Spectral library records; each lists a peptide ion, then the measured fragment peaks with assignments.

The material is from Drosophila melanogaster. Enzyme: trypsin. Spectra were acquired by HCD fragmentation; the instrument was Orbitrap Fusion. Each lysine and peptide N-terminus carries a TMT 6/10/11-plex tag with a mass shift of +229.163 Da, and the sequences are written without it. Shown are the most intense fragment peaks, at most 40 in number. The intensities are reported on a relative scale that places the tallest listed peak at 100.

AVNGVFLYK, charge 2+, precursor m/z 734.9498
124.087 10
176.160 5
188.160 7
230.170 100 cleaved tag
271.140 8 VNG internal
273.212 29 a(1)
301.207 66 b(1)
342.093 5
372.281 17 a(2)
376.276 58 y(1)
393.234 7
400.276 35 b(2)
442.248 12
470.758 17
489.360 5
514.319 26 b(3)
520.329 9
527.300 8
539.339 46 y(2)
571.341 39 b(4)
642.414 28 a(5)
652.424 30 y(3)
670.409 52 b(5)
725.946 5 precursor-H2O++
726.439 14 precursor-NH3++
732.414 13
789.483 8 a(6)
799.493 46 y(4)
802.415 17
817.478 49 b(6)
898.561 7 y(5)
930.562 33 b(7)
955.583 18 y(6)
1069.626 22 y(7)
1093.626 12 b(8)
1168.694 14 y(8)
1239.732 8
1310.769 16
1311.768 36
1313.776 22
Match confidence: confident, 99%